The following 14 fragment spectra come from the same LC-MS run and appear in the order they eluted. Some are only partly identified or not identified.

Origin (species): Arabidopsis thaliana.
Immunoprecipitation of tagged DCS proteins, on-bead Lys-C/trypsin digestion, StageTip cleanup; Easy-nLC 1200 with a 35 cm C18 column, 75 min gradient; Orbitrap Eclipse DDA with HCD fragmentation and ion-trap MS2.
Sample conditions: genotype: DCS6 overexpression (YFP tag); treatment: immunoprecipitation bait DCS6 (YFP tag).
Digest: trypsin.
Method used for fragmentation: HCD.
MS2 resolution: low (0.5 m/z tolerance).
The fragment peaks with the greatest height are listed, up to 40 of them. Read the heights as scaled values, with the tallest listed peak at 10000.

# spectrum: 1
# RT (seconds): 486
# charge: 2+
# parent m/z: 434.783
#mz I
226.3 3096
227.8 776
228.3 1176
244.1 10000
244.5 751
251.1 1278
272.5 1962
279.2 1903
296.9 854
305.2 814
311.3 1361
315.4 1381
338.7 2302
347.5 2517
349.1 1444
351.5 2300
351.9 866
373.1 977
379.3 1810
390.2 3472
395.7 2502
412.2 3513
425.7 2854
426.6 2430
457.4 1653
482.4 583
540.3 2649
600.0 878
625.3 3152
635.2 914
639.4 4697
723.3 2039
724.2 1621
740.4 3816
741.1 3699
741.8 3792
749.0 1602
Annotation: 244.1 [y2], 412.2 [y4], 425.7 [p-H2O²⁺], 457.4 [b4], 540.3 [y5], 625.3 [b6], 639.4 [y6], 740.4 [y7]
Top candidate: KTVKPAPK (confidence 95%)
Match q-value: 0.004

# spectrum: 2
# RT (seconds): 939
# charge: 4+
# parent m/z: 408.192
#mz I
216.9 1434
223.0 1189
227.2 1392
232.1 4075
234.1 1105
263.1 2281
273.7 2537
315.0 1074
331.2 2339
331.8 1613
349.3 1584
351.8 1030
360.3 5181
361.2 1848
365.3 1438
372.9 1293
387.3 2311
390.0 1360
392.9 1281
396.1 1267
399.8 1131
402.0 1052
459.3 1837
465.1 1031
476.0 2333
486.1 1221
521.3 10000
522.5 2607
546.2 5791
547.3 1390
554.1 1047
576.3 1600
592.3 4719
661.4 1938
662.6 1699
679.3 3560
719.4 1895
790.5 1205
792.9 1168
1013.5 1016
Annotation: none made
Top candidate: not identified

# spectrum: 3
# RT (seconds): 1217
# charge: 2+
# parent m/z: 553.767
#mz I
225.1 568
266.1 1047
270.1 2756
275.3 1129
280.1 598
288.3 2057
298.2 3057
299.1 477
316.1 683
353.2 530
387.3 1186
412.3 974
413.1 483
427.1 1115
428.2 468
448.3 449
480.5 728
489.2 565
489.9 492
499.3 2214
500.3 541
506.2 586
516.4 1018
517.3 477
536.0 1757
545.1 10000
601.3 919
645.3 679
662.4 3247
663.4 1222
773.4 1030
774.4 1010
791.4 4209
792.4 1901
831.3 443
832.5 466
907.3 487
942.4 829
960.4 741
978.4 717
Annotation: 275.3 [y2], 288.3 [a2], 298.2 [b2-H2O], 316.1 [b2], 387.3 [y6-H2O²⁺], 412.3 [y3], 427.1 [b3-H2O], 489.2 [y7²⁺], 499.3 [y4], 500.3 [y4 isotope], 545.1 [p-H2O²⁺], 645.3 [y5-NH3], 662.4 [y5], 663.4 [y5 isotope], 773.4 [y6-H2O], 791.4 [y6], 792.4 [y6 isotope], 832.5 [b6], 942.4 [b7-H2O], 960.4 [b7]
Top candidate: EWEYSHKK (confidence 99%)
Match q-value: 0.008

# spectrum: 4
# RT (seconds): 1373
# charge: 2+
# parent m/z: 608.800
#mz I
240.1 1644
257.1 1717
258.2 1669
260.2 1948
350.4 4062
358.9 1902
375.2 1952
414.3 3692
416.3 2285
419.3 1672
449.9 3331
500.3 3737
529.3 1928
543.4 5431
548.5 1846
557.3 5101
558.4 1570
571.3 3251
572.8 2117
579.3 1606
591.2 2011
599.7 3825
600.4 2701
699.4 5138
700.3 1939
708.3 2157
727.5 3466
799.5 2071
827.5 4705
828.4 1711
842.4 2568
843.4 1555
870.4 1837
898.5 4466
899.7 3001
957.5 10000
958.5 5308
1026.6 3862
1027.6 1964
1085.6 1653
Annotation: 257.1 [y2-H2O], 260.2 [b2], 375.2 [b3], 500.3 [y4], 529.3 [b5-H2O], 543.4 [y10²⁺], 557.3 [y5], 558.4 [y5 isotope], 599.7 [p-H2O²⁺], 699.4 [b7-H2O], 727.5 [y7], 842.4 [y8], 843.4 [y8 isotope], 957.5 [y9], 958.5 [y9 isotope], 1085.6 [y10]
Top candidate: MKDDGLGPQQK (confidence 80%); alternatively another sequence or form (confidence 20%)

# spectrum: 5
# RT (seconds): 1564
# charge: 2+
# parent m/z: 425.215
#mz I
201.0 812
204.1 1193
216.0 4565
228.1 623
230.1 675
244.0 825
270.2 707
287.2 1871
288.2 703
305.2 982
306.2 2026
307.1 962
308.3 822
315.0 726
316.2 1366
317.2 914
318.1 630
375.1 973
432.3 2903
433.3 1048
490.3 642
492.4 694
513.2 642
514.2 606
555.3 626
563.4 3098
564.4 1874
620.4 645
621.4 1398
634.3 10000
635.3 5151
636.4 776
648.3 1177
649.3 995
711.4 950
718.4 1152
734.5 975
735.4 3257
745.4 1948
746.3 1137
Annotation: 216.0 [b2], 287.2 [b3], 375.1 [y3], 432.3 [y4], 433.3 [y4 isotope], 563.4 [y5], 634.3 [y6], 635.3 [y6 isotope], 745.4 [y7-NH3], 746.3 [y7-NH3 isotope]
Top candidate: SQAMGSLR (confidence 85%); alternatively another sequence or form (confidence 15%)
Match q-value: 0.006

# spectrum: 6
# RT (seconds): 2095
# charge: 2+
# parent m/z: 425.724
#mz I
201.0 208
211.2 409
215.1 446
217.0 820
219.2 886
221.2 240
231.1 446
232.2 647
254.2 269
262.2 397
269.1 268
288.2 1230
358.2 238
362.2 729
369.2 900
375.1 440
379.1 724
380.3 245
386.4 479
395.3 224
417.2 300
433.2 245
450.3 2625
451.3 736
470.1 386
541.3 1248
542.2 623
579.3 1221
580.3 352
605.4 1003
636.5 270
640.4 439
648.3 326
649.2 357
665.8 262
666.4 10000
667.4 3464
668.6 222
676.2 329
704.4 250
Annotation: 232.2 [y2], 254.2 [b3-H2O], 362.2 [y3-NH3], 433.2 [y4-NH3], 450.3 [y4], 451.3 [y4 isotope], 579.3 [y5], 580.3 [y5 isotope], 666.4 [y6], 667.4 [y6 isotope]
Top candidate: AISEAFGR (confidence 99%)
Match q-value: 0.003

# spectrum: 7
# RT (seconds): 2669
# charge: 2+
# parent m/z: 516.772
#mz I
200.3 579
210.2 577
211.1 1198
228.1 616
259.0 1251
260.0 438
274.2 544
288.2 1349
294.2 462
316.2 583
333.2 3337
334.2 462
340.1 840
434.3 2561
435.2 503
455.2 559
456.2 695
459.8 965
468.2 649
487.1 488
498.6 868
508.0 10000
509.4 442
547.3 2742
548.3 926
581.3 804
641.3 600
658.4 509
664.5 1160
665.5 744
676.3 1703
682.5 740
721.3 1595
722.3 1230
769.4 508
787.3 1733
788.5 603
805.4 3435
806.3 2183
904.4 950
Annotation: 210.2 [b2-H2O], 211.1 [b2-NH3], 228.1 [b2], 274.2 [y4²⁺], 316.2 [y2-NH3], 333.2 [y2], 340.1 [b3-NH3], 434.3 [y3], 435.2 [y3 isotope], 468.2 [b4-H2O], 508.0 [p-H2O²⁺], 547.3 [y4], 548.3 [y4 isotope], 581.3 [b5-H2O], 658.4 [y5-H2O], 676.3 [y5], 787.3 [y6-H2O], 805.4 [y6], 806.3 [y6 isotope], 904.4 [y7]
Top candidate: QVEELTWK (confidence 98%)
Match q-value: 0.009

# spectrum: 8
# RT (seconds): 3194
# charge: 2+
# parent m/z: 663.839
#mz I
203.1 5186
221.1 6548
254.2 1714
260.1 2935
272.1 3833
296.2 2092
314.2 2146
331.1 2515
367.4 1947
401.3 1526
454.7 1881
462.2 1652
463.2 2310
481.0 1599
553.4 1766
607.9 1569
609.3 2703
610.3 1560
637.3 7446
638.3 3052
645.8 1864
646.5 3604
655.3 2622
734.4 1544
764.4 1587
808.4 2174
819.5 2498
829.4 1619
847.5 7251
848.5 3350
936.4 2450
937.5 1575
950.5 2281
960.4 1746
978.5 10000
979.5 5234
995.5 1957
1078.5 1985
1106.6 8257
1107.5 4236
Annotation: none made
Top candidate: no confident match

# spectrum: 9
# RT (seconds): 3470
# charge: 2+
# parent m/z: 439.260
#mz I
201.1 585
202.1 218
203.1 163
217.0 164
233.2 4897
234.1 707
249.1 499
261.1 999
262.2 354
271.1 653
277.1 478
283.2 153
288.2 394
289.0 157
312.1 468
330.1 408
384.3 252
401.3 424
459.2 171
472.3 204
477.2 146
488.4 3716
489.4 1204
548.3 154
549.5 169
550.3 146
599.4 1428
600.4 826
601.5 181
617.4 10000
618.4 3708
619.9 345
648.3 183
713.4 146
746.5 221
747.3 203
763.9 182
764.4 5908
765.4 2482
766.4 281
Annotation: 233.2 [a2], 261.1 [b2], 271.1 [y2-NH3], 288.2 [y2], 384.3 [y3-NH3], 401.3 [y3], 477.2 [b4], 488.4 [y4], 489.4 [y4 isotope], 599.4 [y5-H2O], 617.4 [y5], 618.4 [y5 isotope], 746.5 [y6-H2O], 764.4 [y6], 765.4 [y6 isotope]
Top candidate: LFESLIR (confidence 80%); alternatively IFESILR (confidence 10%)

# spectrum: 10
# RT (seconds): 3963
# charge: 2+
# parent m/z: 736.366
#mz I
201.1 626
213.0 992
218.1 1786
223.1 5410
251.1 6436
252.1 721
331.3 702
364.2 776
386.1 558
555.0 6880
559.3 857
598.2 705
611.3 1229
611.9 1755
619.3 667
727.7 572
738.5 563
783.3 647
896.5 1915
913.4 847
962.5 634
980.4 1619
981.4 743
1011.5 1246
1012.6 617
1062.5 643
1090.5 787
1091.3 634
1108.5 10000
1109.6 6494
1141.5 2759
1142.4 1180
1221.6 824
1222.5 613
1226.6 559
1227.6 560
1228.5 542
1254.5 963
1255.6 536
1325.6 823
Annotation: none made
Top candidate: not identified

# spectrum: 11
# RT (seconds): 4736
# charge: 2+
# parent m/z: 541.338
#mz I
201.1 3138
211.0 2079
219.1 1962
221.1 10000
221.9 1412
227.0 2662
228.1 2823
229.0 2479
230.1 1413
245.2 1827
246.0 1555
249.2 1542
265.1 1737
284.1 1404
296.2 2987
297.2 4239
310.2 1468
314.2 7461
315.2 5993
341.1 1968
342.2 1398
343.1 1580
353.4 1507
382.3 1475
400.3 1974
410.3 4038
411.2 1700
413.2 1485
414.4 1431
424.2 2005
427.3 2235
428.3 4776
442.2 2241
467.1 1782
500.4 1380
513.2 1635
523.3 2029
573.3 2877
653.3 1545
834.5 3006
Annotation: none made
Top candidate: no reliable match

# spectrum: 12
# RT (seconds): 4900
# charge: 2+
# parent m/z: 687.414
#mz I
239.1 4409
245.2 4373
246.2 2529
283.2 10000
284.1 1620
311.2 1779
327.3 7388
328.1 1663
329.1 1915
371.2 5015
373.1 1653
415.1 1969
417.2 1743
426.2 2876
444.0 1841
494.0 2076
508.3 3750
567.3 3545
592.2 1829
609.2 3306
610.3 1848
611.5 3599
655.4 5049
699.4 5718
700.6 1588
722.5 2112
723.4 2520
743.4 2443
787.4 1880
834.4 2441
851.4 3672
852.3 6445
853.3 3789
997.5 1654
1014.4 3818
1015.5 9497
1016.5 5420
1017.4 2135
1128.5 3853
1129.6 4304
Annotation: none made
Top candidate: unassigned

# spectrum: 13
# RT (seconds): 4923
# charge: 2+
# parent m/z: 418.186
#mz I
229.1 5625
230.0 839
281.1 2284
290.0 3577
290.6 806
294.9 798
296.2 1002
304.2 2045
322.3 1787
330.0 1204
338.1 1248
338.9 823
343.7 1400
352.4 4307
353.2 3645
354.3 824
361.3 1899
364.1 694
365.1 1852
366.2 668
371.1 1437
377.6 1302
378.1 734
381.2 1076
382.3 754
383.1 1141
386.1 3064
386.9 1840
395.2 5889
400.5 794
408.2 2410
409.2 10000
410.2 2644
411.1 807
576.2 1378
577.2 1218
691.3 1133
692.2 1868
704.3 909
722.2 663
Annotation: none made
Top candidate: unidentified

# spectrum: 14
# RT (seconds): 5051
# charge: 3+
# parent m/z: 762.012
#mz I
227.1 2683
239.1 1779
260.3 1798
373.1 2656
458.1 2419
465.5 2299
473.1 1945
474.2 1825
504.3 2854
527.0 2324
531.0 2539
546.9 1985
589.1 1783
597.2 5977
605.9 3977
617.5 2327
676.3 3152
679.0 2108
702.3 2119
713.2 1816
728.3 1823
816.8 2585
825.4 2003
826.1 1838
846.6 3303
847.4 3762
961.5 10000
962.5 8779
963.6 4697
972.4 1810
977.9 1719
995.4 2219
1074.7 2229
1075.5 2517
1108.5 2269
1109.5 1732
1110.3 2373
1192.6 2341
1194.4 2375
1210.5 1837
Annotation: none made
Top candidate: unidentified